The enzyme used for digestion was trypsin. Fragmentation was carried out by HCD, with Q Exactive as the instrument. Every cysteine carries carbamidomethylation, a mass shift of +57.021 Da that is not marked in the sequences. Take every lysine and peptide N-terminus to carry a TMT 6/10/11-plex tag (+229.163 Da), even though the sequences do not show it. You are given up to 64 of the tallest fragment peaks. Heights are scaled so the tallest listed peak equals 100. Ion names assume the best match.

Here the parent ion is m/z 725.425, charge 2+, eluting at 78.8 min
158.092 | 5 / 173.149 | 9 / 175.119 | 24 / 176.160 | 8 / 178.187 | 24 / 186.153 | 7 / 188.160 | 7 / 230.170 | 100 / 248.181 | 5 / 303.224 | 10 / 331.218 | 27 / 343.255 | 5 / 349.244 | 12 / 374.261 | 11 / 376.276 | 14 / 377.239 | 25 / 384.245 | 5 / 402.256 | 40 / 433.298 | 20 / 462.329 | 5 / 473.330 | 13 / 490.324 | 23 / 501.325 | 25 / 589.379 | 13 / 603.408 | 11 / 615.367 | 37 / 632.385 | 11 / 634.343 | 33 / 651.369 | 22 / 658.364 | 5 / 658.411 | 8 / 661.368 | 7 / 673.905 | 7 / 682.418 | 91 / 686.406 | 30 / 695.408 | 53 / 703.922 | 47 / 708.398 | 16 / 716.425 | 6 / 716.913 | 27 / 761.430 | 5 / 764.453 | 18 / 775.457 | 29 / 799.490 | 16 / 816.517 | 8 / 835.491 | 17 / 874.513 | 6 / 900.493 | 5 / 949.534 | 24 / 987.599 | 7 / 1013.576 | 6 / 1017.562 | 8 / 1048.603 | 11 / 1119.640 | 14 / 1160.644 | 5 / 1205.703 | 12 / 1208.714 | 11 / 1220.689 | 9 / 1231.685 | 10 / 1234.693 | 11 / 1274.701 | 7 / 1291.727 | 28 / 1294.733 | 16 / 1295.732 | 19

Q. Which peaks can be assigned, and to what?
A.
* 230.170 = cleaved tag
* 303.224 = a1
* 331.218 = b1
* 374.261 = a2
* 376.276 = y1
* 384.245 = b2-H2O
* 402.256 = b2
* 433.298 = y2
* 473.330 = a3
* 501.325 = b3
* 615.367 = b4
* 634.343 = y3-NH3
* 651.369 = y3
* 658.411 = a5
* 686.406 = b5
* 716.425 = precursor-H2O++
* 716.913 = precursor-NH3++
* 764.453 = y4
* 799.490 = b6
* 835.491 = y5
* 949.534 = y6
* 1017.562 = b7
* 1048.603 = y7
* 1119.640 = y8

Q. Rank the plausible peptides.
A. TAVNALW[Dioxidation]GK (fairly high)

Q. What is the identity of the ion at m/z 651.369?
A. m/z: 651.369 | Ion: y3 | Description: the last 3 residues (WGK), charge 1+